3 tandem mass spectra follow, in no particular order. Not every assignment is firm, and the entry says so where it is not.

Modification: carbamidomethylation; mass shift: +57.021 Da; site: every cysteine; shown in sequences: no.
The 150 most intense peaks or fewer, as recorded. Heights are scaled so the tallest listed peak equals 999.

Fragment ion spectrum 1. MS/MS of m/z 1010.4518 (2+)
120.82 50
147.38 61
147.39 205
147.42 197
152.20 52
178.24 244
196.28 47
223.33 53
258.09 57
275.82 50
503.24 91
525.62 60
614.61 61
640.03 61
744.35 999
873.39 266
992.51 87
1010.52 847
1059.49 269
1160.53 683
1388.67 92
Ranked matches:
* LDNECNITSVEPGSPCAR at M+1 0.90
Annotated peaks: 258.09 is internal PC; 503.24 is y(4); 744.35 is y(7); 873.39 is y(8); 1059.49 is y(10); 1160.53 is y(11)

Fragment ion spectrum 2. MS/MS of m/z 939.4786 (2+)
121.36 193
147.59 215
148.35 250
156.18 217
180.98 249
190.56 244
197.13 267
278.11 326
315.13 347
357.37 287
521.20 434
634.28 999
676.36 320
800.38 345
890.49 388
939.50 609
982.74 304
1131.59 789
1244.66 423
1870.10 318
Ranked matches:
* [Carbamyl]-YADQLIAEGVVTAEEVK 0.35
Annotated peaks: 278.11 is b(2); 315.13 is internal ADQ; 521.20 is b(4); 634.28 is b(5); 676.36 is y(6); 1131.59 is y(11); 1244.66 is y(12)

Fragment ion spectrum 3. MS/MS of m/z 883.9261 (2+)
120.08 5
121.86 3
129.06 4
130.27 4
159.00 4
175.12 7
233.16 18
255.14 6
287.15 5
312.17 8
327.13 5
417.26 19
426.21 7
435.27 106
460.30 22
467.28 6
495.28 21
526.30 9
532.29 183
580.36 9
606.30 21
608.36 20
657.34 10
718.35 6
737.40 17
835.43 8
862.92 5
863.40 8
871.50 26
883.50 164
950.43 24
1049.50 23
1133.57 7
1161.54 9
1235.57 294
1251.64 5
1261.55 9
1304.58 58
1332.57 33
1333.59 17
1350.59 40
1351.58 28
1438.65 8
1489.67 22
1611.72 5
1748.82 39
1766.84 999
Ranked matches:
* IFRN[Deamidated]GEVSQEYNGPR 0.90
Annotated peaks: 120.08 is imm F; 175.12 is y(1); 233.16 is a(2); 255.14 is y(2)-NH3; 312.17 is y(3)-NH3; 417.26 is b(3); 426.21 is y(4)-NH3; 532.29 is b(4); 606.30 is y(5); 718.35 is b(6); 863.40 is y(7); 950.43 is y(8); 1049.50 is y(9); 1235.57 is y(11); 1332.57 is y(12)-H2O; 1350.59 is y(12); 1438.65 is b(12); 1489.67 is y(13)-NH3; 1766.84 is parent

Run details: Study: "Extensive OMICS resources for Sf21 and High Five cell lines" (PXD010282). Species listed for the study: Spodoptera frugiperda and Trichoplusia ni. Digestion of the proteins employed trypsin. The software merged each recognised isotope cluster into one peak at charge 1.